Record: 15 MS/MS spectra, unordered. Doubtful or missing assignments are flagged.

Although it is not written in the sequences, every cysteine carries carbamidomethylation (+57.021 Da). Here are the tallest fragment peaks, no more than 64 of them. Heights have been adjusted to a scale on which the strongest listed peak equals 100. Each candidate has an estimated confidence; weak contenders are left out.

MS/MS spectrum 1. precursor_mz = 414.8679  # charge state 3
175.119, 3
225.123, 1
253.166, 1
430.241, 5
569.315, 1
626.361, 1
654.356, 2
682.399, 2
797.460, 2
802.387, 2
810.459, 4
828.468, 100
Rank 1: AAM(ox)QAAEELHR [60%]
Fragment assignments: 175.119 (y1)

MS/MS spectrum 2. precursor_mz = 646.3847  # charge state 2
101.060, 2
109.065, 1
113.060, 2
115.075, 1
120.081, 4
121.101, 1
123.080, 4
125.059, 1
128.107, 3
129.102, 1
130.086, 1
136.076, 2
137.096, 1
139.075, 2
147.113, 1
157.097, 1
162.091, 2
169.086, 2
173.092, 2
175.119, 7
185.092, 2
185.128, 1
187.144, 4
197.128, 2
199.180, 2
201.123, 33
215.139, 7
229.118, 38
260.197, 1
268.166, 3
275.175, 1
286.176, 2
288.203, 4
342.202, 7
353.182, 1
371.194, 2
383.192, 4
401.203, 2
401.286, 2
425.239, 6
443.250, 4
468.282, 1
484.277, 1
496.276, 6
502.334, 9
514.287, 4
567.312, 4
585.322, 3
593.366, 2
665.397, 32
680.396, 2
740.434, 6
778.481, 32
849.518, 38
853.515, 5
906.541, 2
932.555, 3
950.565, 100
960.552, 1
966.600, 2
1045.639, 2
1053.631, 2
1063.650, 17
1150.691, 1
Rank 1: DLITALYTLLR [99%]
Calculated monoisotopic mass: 1290.7547 Da
Fragment assignments: 136.076 (imm. Y), 173.092 (int. TA), 175.119 (y1), 185.128 (int. AL), 187.144 (int. IT-CO), 197.128 (int. IT-H2O), 201.123 (a2), 215.139 (int. IT), 229.118 (b2), 268.166 (int. ITA-H2O), 286.176 (int. ITA), 288.203 (y2), 342.202 (b3), 401.286 (y3), 425.239 (b4-H2O), 443.250 (b4), 496.276 (b5-H2O), 502.334 (y4), 514.287 (b5), 665.397 (y5), 778.481 (y6), 849.518 (y7), 932.555 (y8-H2O), 950.565 (y8), 1045.639 (y9-H2O), 1063.650 (y9)

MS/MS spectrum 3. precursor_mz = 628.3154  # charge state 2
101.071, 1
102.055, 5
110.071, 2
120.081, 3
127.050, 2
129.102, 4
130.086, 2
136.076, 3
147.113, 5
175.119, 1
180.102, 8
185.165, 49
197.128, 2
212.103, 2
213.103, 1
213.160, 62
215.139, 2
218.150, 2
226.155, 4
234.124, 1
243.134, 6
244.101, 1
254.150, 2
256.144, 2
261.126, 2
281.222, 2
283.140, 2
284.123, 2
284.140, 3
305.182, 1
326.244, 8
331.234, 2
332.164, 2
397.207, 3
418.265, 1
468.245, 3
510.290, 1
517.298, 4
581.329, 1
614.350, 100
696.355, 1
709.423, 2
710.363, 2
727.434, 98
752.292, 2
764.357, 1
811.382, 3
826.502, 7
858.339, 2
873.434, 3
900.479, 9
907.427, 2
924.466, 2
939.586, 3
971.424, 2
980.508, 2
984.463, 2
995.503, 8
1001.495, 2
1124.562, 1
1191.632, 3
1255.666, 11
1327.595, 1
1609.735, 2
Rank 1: LM(ox)ALDYDSLAK [90%]
Calculated monoisotopic mass: 1254.6166 Da
Fragment assignments: 129.102 (y1-H2O), 130.086 (y1-NH3), 136.076 (imm. Y), 147.113 (y1), 197.128 (b2-CH4SO), 218.150 (y2), 261.126 (b2), 331.234 (y3), 332.164 (b3), 418.265 (y4), 696.355 (y6), 811.382 (y7), 924.466 (y8), 995.503 (y9)

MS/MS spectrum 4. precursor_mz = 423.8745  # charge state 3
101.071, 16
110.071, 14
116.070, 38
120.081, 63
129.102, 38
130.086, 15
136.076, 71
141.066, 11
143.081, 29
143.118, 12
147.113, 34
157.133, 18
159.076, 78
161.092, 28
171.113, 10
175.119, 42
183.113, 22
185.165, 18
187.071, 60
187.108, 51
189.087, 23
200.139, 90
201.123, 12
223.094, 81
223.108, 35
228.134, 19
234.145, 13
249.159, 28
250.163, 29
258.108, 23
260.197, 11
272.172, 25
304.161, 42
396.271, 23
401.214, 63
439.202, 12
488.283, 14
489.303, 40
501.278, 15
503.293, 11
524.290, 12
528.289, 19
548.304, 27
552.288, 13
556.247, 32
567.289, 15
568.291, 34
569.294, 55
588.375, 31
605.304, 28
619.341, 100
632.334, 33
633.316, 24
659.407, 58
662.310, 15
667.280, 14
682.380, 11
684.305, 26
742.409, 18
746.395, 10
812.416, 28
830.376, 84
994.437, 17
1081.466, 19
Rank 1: KYM(ox)IGCTQPR [90%]
Calculated monoisotopic mass: 1268.6006 Da
Fragment assignments: 101.071 (imm. Q), 136.076 (imm. Y), 175.119 (y1), 272.172 (y2), 439.202 (b3), 501.278 (y4), 524.290 (a4), 552.288 (b4)

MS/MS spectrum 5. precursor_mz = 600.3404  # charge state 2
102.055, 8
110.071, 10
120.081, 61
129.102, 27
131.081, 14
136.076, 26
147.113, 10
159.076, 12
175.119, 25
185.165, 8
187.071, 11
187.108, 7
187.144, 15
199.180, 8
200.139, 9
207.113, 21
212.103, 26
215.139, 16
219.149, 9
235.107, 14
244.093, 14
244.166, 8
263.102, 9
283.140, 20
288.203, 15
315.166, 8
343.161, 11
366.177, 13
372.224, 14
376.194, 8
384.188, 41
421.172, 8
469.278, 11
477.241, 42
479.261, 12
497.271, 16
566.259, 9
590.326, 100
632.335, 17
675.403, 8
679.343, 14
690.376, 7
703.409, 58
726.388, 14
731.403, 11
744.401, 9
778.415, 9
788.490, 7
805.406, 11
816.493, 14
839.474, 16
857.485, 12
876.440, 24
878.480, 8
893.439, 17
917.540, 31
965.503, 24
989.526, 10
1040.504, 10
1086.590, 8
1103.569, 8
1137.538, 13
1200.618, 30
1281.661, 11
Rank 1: LPANTISNLTR [98%]
Calculated monoisotopic mass: 1198.6670 Da
Fragment assignments: 175.119 (y1), 283.140 (int. PAN), 315.166 (int. ISN), 372.224 (y3-NH3), 384.188 (int. PANT), 469.278 (a5), 479.261 (b5-H2O), 497.271 (b5), 590.326 (y5), 703.409 (y6), 1086.590 (y10)

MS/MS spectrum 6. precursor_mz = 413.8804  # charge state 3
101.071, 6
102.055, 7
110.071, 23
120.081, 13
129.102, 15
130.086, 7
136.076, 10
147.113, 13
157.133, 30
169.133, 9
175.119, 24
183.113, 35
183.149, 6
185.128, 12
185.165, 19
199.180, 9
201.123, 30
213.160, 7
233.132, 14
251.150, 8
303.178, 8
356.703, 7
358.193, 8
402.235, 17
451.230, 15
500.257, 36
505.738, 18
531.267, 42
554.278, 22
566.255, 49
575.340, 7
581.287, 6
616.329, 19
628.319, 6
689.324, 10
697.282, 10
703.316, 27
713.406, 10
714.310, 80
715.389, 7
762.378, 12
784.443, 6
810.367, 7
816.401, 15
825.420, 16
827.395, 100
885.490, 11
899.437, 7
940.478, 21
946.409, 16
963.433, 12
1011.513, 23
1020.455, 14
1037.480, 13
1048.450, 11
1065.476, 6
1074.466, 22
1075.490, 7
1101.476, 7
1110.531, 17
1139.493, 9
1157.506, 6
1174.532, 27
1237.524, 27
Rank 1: EVAIICNHQR [99%]
Calculated monoisotopic mass: 1238.6190 Da
Fragment assignments: 101.071 (imm. Q), 102.055 (a1), 110.071 (imm. H), 175.119 (y1), 201.123 (a2), 303.178 (y2), 554.278 (y4), 697.282 (y5-NH3), 714.310 (y5), 810.367 (y6-NH3), 827.395 (y6), 940.478 (y7), 1011.513 (y8)

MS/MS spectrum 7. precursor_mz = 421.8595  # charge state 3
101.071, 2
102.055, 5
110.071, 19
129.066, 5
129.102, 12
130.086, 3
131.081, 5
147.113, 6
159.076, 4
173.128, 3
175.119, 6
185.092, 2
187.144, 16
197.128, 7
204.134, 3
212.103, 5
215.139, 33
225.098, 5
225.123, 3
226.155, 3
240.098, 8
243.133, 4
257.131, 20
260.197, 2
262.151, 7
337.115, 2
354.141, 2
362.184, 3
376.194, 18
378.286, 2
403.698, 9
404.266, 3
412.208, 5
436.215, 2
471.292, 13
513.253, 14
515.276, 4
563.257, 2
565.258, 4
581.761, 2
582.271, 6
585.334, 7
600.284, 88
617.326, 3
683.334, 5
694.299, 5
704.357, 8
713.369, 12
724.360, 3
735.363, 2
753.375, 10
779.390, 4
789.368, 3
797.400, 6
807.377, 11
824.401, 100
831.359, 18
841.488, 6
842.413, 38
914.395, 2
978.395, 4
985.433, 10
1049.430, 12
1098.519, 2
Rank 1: TLAM(ox)HEESSSR [99%]
Calculated monoisotopic mass: 1262.5561 Da
Fragment assignments: 102.055 (imm. E), 110.071 (imm. H), 175.119 (y1), 187.144 (a2), 197.128 (b2-H2O), 215.139 (b2), 262.151 (y2), 436.215 (y4), 565.258 (y5), 581.761 (y10++), 694.299 (y6), 831.359 (y7), 914.395 (y8-CH4SO), 978.395 (y8), 985.433 (y9-CH4SO), 1049.430 (y9), 1098.519 (y10-CH4SO)

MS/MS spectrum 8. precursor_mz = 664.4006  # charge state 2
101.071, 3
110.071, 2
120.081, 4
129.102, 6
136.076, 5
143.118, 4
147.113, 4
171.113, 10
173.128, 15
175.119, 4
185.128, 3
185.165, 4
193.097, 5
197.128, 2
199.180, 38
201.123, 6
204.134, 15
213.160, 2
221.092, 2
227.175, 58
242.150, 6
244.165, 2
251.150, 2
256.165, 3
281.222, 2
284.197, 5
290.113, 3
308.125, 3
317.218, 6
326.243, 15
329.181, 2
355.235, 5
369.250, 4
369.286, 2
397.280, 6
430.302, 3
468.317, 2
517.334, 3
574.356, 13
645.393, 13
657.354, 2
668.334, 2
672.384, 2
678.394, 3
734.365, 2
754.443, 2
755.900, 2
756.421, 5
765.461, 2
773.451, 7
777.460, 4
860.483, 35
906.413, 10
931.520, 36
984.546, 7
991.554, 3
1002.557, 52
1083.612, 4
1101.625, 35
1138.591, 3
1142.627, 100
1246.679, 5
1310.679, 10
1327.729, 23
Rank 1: LLVAASQAGSLIGK [99%]
Calculated monoisotopic mass: 1326.7871 Da
Fragment assignments: 101.071 (imm. Q), 129.102 (y1-H2O), 143.118 (int. VA-CO), 147.113 (y1), 171.113 (int. VA), 173.128 (int. SL-CO), 185.165 (int. LV-CO), 199.180 (a2), 201.123 (int. SL), 204.134 (y2), 213.160 (int. LV), 227.175 (b2), 242.150 (int. VAA), 284.197 (int. LVA), 317.218 (y3), 326.243 (b3), 329.181 (int. VAAS), 355.235 (int. LVAA), 369.286 (a4), 397.280 (b4), 430.302 (y4), 468.317 (b5), 517.334 (y5), 574.356 (y6), 645.393 (y7), 754.443 (b8), 756.421 (y8-NH3), 773.451 (y8), 860.483 (y9), 931.520 (y10), 984.546 (y11-H2O), 1002.557 (y11), 1083.612 (y12-H2O), 1101.625 (y12)

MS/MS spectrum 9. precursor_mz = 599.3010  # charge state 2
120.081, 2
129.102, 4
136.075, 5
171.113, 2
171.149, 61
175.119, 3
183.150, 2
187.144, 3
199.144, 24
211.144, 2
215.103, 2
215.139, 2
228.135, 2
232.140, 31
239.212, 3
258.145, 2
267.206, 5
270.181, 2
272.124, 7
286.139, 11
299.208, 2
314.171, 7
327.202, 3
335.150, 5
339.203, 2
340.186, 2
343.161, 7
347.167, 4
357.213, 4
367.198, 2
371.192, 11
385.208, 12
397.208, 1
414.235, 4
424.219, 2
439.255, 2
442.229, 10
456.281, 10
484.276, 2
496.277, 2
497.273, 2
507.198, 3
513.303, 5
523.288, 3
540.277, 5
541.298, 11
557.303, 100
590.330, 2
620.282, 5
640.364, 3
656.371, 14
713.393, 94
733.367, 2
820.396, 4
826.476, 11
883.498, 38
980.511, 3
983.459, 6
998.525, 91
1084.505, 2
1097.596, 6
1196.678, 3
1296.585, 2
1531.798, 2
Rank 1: ITYSILGDCR [90%]
Calculated monoisotopic mass: 1196.5860 Da | Protein: Nuclear pore complex protein gp210b (Nbgp210b, W6JLZ0) | Protein positions: 1391-1400
Fragment assignments: 136.075 (imm. Y), 175.119 (y1), 187.144 (a2), 215.139 (b2), 335.150 (y2), 507.198 (y4), 620.282 (y5), 733.367 (y6), 820.396 (y7), 983.459 (y8), 1084.505 (y9)

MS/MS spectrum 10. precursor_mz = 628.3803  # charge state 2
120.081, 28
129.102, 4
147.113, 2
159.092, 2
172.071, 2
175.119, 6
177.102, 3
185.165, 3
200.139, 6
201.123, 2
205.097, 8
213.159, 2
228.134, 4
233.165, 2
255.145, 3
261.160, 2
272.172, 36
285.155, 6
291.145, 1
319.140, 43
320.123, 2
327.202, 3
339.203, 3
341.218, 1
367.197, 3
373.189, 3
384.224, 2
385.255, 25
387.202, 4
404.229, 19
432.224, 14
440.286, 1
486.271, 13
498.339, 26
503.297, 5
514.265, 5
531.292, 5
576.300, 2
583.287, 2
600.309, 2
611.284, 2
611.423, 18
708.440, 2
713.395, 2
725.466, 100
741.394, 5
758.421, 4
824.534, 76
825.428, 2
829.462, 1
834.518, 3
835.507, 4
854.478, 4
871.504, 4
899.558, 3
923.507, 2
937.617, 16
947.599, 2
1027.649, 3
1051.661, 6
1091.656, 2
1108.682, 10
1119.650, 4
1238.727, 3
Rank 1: KGAPSGFILPIR [85%]
Calculated monoisotopic mass: 1254.7448 Da
Fragment assignments: 120.081 (imm. F), 175.119 (y1), 385.255 (y3), 498.339 (y4), 611.423 (y5), 741.394 (b8-NH3), 758.421 (b8), 854.478 (b9-NH3), 871.504 (b9)

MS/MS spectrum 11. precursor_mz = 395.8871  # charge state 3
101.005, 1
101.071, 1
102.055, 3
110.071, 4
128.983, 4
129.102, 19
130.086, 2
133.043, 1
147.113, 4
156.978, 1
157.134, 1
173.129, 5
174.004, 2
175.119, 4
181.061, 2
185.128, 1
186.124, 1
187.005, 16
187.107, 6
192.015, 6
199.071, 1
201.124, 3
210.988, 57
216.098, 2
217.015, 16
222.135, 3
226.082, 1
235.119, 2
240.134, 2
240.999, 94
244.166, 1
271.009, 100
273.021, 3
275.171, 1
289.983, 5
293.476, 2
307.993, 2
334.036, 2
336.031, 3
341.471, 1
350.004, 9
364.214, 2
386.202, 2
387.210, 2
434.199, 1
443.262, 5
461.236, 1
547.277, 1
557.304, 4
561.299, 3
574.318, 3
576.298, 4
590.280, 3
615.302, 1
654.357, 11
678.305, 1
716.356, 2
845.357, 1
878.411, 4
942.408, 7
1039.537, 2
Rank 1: KEEVEKPAQK [90%]
Calculated monoisotopic mass: 1184.6401 Da
Fragment assignments: 101.071 (imm. Q), 102.055 (imm. E), 129.102 (y1-H2O), 130.086 (y1-NH3), 147.113 (y1), 222.135 (y4++), 235.119 (b4-NH3++), 240.134 (b2-H2O), 275.171 (y2), 443.262 (y4), 615.302 (b5), 1039.537 (b9)

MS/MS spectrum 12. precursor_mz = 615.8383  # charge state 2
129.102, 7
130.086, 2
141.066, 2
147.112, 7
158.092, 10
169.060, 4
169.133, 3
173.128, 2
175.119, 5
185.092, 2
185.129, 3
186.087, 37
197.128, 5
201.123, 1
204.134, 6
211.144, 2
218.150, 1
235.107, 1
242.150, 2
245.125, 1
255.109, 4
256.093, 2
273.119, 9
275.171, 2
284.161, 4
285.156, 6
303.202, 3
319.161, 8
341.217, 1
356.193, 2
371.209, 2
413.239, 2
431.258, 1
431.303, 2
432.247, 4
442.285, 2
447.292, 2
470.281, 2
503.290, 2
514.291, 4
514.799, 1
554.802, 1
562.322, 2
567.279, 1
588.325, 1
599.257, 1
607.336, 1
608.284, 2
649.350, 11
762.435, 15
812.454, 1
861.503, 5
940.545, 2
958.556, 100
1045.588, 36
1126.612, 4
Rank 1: NASPVISDATKK [99%]
Calculated monoisotopic mass: 1229.6616 Da
Fragment assignments: 129.102 (y1-H2O), 130.086 (y1-NH3), 147.112 (y1), 158.092 (a2), 169.060 (b2-NH3), 169.133 (int. PV-CO), 173.128 (int. IS-CO), 185.092 (int. SP), 186.087 (b2), 197.128 (int. PV), 201.123 (int. IS), 245.125 (a3), 255.109 (b3-H2O), 256.093 (b3-NH3), 273.119 (b3), 284.161 (int. SPV), 431.258 (y8++), 447.292 (y4), 514.291 (y10-H2O++), 562.322 (y5), 649.350 (y6), 762.435 (y7), 861.503 (y8), 940.545 (y9-H2O), 958.556 (y9), 1045.588 (y10)

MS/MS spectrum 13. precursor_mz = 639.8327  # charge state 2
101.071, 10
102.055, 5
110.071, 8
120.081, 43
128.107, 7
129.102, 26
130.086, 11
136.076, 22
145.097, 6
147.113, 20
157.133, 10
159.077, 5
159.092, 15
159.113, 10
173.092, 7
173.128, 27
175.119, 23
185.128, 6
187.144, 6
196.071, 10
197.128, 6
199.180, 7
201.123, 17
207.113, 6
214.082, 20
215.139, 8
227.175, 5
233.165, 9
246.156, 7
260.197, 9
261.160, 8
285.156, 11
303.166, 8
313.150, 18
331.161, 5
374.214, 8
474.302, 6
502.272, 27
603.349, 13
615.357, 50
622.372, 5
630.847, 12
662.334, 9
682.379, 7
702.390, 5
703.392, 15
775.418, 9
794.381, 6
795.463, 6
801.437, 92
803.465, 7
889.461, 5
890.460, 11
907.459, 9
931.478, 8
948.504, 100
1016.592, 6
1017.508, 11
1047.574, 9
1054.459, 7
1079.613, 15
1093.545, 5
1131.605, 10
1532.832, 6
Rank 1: GSSVFWLQQAR [99%]
Calculated monoisotopic mass: 1277.6517 Da | Protein: Nuclear pore complex protein Nup85 (NbNup75b, W6JLG9) | Protein positions: 547-557
Fragment assignments: 101.071 (imm. Q), 120.081 (imm. F), 159.092 (imm. W), 175.119 (y1), 214.082 (b3-H2O), 246.156 (y2), 303.166 (a4), 313.150 (b4-H2O), 331.161 (b4), 374.214 (y3), 502.272 (y4), 615.357 (y5), 801.437 (y6), 931.478 (y7-NH3), 948.504 (y7), 1047.574 (y8)

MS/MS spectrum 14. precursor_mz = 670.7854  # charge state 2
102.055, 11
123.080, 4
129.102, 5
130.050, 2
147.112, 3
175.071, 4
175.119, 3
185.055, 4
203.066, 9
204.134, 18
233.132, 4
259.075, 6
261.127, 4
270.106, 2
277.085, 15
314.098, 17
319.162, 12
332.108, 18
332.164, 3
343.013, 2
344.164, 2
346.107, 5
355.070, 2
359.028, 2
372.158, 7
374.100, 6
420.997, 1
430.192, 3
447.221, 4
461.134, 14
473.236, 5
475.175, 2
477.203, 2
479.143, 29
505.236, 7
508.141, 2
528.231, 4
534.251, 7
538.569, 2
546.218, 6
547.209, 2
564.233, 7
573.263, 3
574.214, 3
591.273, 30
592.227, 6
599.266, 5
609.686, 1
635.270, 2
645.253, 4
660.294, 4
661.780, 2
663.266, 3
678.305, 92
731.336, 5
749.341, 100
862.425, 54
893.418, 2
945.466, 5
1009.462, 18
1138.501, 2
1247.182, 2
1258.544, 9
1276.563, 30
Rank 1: DSEM(ox)LASGSQDGK [99%]
Calculated monoisotopic mass: 1339.5562 Da
Fragment assignments: 102.055 (imm. E), 129.102 (y1-H2O), 147.112 (y1), 175.071 (a2), 185.055 (b2-H2O), 203.066 (b2), 204.134 (y2), 233.132 (int. M(ox)L-CO), 259.075 (int. EM(ox)-H2O), 261.127 (int. M(ox)L), 277.085 (int. EM(ox)), 314.098 (b3-H2O), 319.162 (y3), 332.108 (b3), 332.164 (int. M(ox)LA), 430.192 (y4-NH3), 447.221 (y4), 461.134 (b4-H2O), 473.236 (y10-CH4SO++), 477.203 (int. SEM(ox)L), 479.143 (b4), 505.236 (y10++), 528.231 (b5-CH4SO), 534.251 (y5), 564.233 (a5), 573.263 (y6-H2O), 574.214 (b5-H2O), 591.273 (y6), 592.227 (b5), 599.266 (b6-CH4SO), 635.270 (a6), 645.253 (b6-H2O), 660.294 (y7-H2O), 661.780 (prec-H2O++), 663.266 (b6), 678.305 (y7), 731.336 (y8-H2O), 749.341 (y8), 862.425 (y9), 945.466 (y10-CH4SO), 1009.462 (y10), 1138.501 (y11)

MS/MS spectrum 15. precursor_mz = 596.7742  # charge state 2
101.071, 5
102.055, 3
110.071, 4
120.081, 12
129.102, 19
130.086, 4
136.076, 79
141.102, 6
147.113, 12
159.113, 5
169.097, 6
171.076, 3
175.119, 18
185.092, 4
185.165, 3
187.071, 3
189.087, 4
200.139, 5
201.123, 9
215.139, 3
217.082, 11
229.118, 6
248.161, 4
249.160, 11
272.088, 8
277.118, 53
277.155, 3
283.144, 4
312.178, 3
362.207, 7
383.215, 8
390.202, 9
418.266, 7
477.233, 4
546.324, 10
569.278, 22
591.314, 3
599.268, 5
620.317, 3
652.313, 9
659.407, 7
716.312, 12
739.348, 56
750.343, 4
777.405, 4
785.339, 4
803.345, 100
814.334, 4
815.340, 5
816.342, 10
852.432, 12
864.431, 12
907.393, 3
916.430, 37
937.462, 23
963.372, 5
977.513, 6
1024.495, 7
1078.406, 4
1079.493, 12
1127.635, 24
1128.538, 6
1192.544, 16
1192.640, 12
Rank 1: (ac)-AYISM(ox)GEAHR [99%]
Calculated monoisotopic mass: 1191.5343 Da
Fragment assignments: 102.055 (imm. E), 110.071 (imm. H), 136.076 (imm. Y), 175.119 (y1), 187.071 (int. GE), 201.123 (int. IS), 249.160 (int. YI-CO), 277.118 (b2), 277.155 (int. YI), 312.178 (y2), 362.207 (a3), 383.215 (y3), 390.202 (b3), 477.233 (b4), 569.278 (y5), 652.313 (y6-CH4SO), 716.312 (y6), 739.348 (y7-CH4SO), 785.339 (y7-H2O), 803.345 (y7), 852.432 (y8-CH4SO), 916.430 (y8), 1079.493 (y9), 1192.544 (prec)

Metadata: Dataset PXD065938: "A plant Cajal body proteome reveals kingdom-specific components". The sample was prepared from Nicotiana benthamiana. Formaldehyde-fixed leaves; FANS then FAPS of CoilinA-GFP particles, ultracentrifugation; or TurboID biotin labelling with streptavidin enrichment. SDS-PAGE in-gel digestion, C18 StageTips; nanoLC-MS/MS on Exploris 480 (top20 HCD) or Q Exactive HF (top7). Protease for the digest: trypsin. Fragment peaks have been charge-reduced to 1+ wherever their charge could be determined.